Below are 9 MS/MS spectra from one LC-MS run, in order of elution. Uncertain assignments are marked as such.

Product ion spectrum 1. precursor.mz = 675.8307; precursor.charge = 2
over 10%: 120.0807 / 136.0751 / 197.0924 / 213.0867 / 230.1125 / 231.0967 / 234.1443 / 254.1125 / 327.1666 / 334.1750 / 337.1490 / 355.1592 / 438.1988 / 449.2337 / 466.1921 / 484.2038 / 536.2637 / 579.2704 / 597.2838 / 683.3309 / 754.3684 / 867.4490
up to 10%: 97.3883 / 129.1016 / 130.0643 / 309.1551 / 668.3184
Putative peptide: VN[Ammonia-loss]GTELAFSSQSK [75%]; else something unlisted [25%]
Interpreted peaks: 120.0807 (imm(F)); 129.1016 (y1-H2O); 197.0924 (b2); 213.0867 (internal-TE-H2O); 231.0967 (internal-TE); 234.1443 (y2); 254.1125 (b3); 327.1666 (a4); 337.1490 (b4-H2O); 355.1592 (b4); 449.2337 (y4); 466.1921 (b5-H2O); 484.2038 (b5); 536.2637 (y5); 579.2704 (b6-H2O); 597.2838 (b6); 668.3184 (b7); 683.3309 (y6); 754.3684 (y7); 867.4490 (y8)

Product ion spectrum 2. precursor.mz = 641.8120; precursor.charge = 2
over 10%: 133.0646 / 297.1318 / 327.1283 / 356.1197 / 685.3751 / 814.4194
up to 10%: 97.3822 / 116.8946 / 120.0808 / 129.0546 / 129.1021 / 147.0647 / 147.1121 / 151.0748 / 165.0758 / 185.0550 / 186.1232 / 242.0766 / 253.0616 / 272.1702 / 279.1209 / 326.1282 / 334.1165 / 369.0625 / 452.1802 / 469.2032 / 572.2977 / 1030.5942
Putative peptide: SN[Ammonia-loss]GNIEIWNPR [70%]; else something unlisted [30%]
Interpreted peaks: 185.0550 (b2); 242.0766 (b3); 272.1702 (y2); 356.1197 (b4); 452.1802 (b5-NH3); 469.2032 (b5); 572.2977 (y4); 685.3751 (y5); 814.4194 (y6)

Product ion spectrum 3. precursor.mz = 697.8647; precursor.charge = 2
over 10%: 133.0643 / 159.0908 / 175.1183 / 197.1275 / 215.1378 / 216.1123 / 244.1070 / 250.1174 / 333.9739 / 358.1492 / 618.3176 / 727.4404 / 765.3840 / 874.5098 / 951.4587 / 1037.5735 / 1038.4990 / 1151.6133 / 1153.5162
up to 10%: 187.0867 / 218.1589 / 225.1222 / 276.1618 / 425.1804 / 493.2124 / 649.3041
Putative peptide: GWNYFPIQTLR [99%]
Interpreted peaks: 159.0908 (imm(W)); 175.1183 (y1); 197.1275 (internal-TL-H2O); 215.1378 (internal-TL); 216.1123 (a2); 244.1070 (b2); 358.1492 (b3); 425.1804 (internal-NYF); 727.4404 (y6); 874.5098 (y7); 1037.5735 (y8); 1151.6133 (y9)

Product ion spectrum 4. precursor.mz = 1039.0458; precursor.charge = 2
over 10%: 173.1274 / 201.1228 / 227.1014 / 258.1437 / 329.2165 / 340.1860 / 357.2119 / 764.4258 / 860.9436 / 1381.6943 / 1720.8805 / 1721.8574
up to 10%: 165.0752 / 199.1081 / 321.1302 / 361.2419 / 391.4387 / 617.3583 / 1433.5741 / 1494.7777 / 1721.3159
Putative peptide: SIGVPELPEYEVFQQTLK [90%]
Interpreted peaks: 173.1274 (a2); 199.1081 (internal-PE-CO); 201.1228 (b2); 227.1014 (internal-PE); 258.1437 (b3); 329.2165 (a4); 340.1860 (internal-PEL); 357.2119 (b4); 361.2419 (y3); 617.3583 (y5); 764.4258 (y6); 860.9436 (y14(2+)); 1381.6943 (y11); 1494.7777 (y12); 1720.8805 (y14)

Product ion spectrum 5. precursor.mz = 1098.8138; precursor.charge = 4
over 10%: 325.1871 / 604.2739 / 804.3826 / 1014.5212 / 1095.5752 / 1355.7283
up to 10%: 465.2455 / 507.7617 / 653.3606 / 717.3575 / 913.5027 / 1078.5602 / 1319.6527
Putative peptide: FIPVQSLQSINQPPNMMPVTHVSTTPNLGTFPISINDNNK at M+1 [55%]; else something unlisted [45%]
Interpreted peaks: 325.1871 (internal-PVQ); 507.7617 (y9(2+)); 604.2739 (y5); 653.3606 (internal-PVQSLQ); 717.3575 (y6); 804.3826 (y7); 913.5027 (b8); 1014.5212 (y9); 1319.6527 (y12); 1355.7283 (b12)

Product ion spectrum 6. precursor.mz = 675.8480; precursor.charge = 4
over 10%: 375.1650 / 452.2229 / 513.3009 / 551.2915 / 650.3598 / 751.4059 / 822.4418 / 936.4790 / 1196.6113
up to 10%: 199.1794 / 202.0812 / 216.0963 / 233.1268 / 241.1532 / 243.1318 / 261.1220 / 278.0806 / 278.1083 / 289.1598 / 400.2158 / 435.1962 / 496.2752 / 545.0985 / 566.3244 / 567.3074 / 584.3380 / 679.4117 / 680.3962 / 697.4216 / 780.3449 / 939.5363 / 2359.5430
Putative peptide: ALTNLAILEFSNESPYNATVVYNR at M+1 [98%]
Interpreted peaks: 202.0812 (internal-SN); 216.0963 (internal-TN); 233.1268 (internal-PY-CO); 243.1318 (internal-LE); 261.1220 (internal-PY); 289.1598 (y2); 375.1650 (internal-PYN); 400.2158 (b4); 435.1962 (y3-NH3); 452.2229 (y3); 496.2752 (b5-NH3); 513.3009 (b5); 551.2915 (y4); 566.3244 (b6-H2O); 567.3074 (b6-NH3); 584.3380 (b6); 650.3598 (y5); 679.4117 (b7-H2O); 680.3962 (b7-NH3); 697.4216 (b7); 751.4059 (y6); 822.4418 (y7); 936.4790 (y8)

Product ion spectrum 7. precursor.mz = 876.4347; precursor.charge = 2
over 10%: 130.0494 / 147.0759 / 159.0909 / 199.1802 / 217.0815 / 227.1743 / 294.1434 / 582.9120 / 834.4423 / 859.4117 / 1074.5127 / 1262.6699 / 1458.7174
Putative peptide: SESWSDLLRPVTSFQ [90%]
Interpreted peaks: 130.0494 (y1-NH3); 147.0759 (y1); 159.0909 (imm(W)); 199.1802 (internal-LL-CO); 217.0815 (b2); 227.1743 (internal-LL); 294.1434 (y2); 834.4423 (y7); 1074.5127 (b9); 1262.6699 (y11); 1458.7174 (b13)

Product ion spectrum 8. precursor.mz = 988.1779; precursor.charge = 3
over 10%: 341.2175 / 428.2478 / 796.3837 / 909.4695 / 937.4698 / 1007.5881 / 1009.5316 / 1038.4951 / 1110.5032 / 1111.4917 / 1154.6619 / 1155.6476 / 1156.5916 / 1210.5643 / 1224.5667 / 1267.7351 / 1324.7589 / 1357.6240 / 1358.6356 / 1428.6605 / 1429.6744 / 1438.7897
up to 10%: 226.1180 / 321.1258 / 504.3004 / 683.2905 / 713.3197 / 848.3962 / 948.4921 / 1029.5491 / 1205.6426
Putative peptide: TSHLDELIEN[Deamidated]ANSVNGIFPQLQLSPPK [80%]; else TSHLDELIENAN[Deamidated]SVNGIFPQLQLSPPK [15%]
Localization is not certain.
Interpreted peaks for the first candidate: 226.1180 (internal-PQ); 341.2175 (y3); 428.2478 (y4); 504.3004 (y9(2+)); 683.2905 (b6); 713.3197 (b13(2+)); 796.3837 (b7); 848.3962 (b16(2+)); 909.4695 (b8); 1007.5881 (y9); 1038.4951 (b9); 1154.6619 (y10); 1224.5667 (b11); 1267.7351 (y11); 1324.7589 (y12); 1438.7897 (y13)

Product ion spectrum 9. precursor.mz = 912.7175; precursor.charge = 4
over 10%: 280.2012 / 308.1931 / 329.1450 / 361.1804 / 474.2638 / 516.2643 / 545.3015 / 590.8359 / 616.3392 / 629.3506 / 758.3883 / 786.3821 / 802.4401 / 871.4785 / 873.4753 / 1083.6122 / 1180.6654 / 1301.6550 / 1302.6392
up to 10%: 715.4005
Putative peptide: LDSSLIELTAEEIEFDVNVAYDPPLASVAAIADR at M+1 [90%]
Interpreted peaks: 308.1931 (internal-PPL); 329.1450 (internal-DVN); 361.1804 (y3); 474.2638 (y4); 516.2643 (b5); 545.3015 (y5); 590.8359 (y12(2+)); 616.3392 (y6); 629.3506 (b6); 715.4005 (y7); 758.3883 (b7); 802.4401 (y8); 871.4785 (b8); 873.4753 (y9); 1083.6122 (y11); 1180.6654 (y12); 1301.6550 (b12); 1302.6392 (y24(2+))

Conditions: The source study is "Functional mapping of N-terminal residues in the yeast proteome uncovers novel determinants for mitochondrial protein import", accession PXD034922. Sample origin: Saccharomyces cerevisiae. IgG affinity purification of protein A-tagged NAT subunits with ribosomes; overnight trypsin digestion; nanoLC C18 50 cm column, 98 min gradient; Q Exactive Plus, positive mode, Top20 data-dependent HCD. Sample details: strain: BY4741; material: cells; genotype: MAK3-protein A tagged; treatment: bait Mak3p (NatC); extract: IgG affinity purification of translating ribosomes (sel-TRAP). Digest: trypsin. These are HCD spectra.